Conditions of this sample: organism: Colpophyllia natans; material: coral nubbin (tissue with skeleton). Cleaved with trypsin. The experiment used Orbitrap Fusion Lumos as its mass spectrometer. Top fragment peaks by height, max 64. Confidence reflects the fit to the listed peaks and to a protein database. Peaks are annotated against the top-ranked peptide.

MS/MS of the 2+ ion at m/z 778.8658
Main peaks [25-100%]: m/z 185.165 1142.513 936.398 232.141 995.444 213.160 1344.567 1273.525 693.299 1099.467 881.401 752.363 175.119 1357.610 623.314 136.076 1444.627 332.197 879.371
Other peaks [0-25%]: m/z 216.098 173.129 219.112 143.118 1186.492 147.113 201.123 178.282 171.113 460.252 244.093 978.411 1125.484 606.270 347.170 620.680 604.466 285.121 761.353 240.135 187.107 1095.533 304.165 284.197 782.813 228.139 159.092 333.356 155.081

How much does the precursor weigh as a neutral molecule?
That works out to 1555.717 Da: (m/z − 1.00728) × 2.

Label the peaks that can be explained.
175.12: y1, 304.17: y2, 606.27: y5, 693.30: y6, 879.37: y7, 936.40: y8, 1099.47: y9, 1186.49: y10, 1273.53: y11, 1344.57: y12, 213.16: b2, 284.20: b3, 185.17: a2, 143.12: int. VA-CO, 171.11: int. VA, 136.08: Imm-Y, 159.09: Imm-W

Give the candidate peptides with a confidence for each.
LVASSYGWSGNMER
Confidence: firm, 99%
Not ruled out: none in contention